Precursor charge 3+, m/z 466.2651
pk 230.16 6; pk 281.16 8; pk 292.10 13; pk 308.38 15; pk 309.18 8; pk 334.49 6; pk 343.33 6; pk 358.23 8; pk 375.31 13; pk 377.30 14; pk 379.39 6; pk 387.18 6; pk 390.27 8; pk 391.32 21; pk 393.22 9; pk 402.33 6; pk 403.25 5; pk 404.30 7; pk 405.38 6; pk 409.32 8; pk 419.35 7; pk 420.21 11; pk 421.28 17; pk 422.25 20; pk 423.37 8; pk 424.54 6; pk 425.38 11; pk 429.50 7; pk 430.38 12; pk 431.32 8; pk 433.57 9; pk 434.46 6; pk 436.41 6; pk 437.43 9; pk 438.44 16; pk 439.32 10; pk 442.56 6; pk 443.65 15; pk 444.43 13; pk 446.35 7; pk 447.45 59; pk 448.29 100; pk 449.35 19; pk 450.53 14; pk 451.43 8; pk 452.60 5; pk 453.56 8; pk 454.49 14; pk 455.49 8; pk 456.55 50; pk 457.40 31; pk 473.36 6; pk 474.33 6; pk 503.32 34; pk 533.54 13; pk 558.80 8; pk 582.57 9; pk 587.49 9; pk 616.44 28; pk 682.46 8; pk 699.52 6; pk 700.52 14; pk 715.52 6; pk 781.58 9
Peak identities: {"y3": 390.27, "y4": 503.32, "y5": 616.44, "y6": 715.52, "b6": 682.46, "b7": 781.58, "b7^2": 391.32, "b8^2": 447.45, "b3 or y6^2": 358.23}
Suggested sequence: DKNLPNVIINEK
Match probability: 90%
Other possibilities: none found
PTMs: none
Formula: C61H105N17O20
Explained intensity: 21%
Cleavages seen: 4 of 11
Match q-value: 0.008
Source protein: U3 small nucleolar RNA-associated protein 14 homolog A (UTP14A, Q9BVJ6)
Precursor neutral mass: 1395.773 Da
Order not fixed by the main ion series: D1-N6, N10-K12

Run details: Source species: Homo sapiens. CARPID: dCasRx-guided biotin ligase labelling of lncRNA-proximal proteins in HEK293T cells, streptavidin enrichment of biotinylated proteins, digestion and quantitative LC-MS/MS. Experimental condition: strain: HEK293T; material: cells; treatment: bait: MALAT1-targeting guide RNA; method: CARPID proximity labelling, LC-MS/MS. The peptides come from proteins digested with trypsin. Fragment m/z values are accurate only to about 0.5.